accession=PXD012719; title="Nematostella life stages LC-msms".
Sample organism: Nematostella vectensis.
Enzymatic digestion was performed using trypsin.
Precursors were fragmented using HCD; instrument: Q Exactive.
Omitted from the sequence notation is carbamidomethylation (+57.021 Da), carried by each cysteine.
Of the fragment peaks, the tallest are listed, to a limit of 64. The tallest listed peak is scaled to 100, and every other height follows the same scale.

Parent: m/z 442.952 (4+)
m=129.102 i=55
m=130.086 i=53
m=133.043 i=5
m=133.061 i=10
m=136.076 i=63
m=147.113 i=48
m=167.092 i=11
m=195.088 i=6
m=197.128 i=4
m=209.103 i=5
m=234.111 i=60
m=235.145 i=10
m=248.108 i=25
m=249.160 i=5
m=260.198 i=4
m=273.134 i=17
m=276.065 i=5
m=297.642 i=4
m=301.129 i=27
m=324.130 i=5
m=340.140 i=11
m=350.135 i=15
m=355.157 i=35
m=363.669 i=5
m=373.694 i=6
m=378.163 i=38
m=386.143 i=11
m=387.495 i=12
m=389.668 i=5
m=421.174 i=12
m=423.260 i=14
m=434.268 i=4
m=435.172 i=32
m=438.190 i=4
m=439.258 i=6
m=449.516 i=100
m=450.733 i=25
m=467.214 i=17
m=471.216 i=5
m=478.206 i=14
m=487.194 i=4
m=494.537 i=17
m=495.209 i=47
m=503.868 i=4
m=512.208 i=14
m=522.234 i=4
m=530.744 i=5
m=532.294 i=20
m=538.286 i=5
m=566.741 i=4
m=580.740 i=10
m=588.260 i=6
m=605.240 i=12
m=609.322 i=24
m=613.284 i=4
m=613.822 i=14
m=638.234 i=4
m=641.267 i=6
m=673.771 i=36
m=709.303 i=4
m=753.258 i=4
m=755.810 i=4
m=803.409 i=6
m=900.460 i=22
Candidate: HYGHVDCPGHADYIK
Match probability: 0.99
Modifications: only the fixed ones | Chemical formula: C78H109N23O23S | Theoretical neutral mass: 1767.7787 Da | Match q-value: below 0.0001 | Source protein: Elongation factor Tu (NEMVEDRAFT_v1g229673, A7S8T2) | Taxon: Nematostella vectensis | Precursor neutral mass: 1767.779 Da | Order taken from the database: H1-Y2
Peak assignments: y1-H2O (129.10), y1-NH3 (130.09), C(cam) immonium (133.04), Y immonium (136.08), y1 (147.11), int. GH-CO (167.09), int. GH (195.09), int. HA (209.10), b4 2+ (248.11), y2 (260.20), a2 (273.13), int. DC (276.07), b5 2+ (297.64), b2 (301.13), int. HAD (324.13), b3-H2O (340.14), int. ADY (350.14), b6 2+ (355.16), y6 2+ (373.69), b10 3+ (387.50), y3 (423.26), b7 2+ (435.17), b12 3+ (449.52), y8 2+ (450.73), a4 (467.21), y12 3+ (471.22), int. PGHAD (478.21), int. HADY (487.19), b4 (495.21), b13 3+ (503.87), b9 2+ (512.21), y9-NH3 2+ (522.23), y9 2+ (530.74), y4 (538.29), b10 2+ (580.74), y10 2+ (588.26), y5 (609.32), int. PGHADY (641.27), b12 2+ (673.77), b6 (709.30), y7 (803.41), y8 (900.46)